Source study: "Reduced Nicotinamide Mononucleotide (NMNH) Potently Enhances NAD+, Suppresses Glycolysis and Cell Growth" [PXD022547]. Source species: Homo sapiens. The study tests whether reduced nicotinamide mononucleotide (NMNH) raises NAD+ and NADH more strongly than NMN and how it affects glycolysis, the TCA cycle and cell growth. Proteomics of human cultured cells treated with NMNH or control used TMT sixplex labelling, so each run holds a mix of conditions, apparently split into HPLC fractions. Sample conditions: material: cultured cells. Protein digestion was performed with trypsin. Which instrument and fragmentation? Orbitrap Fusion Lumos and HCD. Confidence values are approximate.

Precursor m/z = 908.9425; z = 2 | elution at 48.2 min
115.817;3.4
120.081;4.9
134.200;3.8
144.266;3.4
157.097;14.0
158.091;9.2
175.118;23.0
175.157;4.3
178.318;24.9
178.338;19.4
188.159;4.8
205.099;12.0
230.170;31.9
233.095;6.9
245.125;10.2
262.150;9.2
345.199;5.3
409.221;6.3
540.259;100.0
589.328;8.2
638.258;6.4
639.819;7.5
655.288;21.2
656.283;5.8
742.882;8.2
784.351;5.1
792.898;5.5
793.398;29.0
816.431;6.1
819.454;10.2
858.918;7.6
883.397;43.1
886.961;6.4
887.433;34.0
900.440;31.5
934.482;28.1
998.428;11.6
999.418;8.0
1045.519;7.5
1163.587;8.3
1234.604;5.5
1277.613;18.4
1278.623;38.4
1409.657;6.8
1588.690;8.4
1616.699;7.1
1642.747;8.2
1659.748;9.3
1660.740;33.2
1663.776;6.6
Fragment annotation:
* 175.118 = y1
* 262.150 = y2
* 409.221 = y3
* 540.259 = y4
* 655.288 = y5
* 883.397 = y7
* 998.428 = y8
* 792.898 = y11^2
* 233.095 = b2
* 819.454 = b5
* 934.482 = b6
* 1277.613 = b9
* 1642.747 = b12
* 158.091 = y1-17
* 245.125 = y2-17
* 638.258 = y5-17
* 205.099 = a2
* 900.440 = precursor-17^2
* 120.081 = immonium F
* 230.170 = tag ion
Assignment: TMTQK[TMT6plex]DVEDMFSR
Match confidence: 99%
Also possible: none found
Formula: C73[13C]4H126N19[15N]O26S2
Calculated monoisotopic mass: 1815.8698 Da
Share of listed intensity explained: 54%
Backbone bonds with an ion: 8 of 12
Protein match: ELAV-like protein 1 (ELAVL1, Q15717)
Residues: 116-128
Neutral mass: 1815.870 Da
Residues the ladder does not order: T1-M2, T3-K5, V7-E8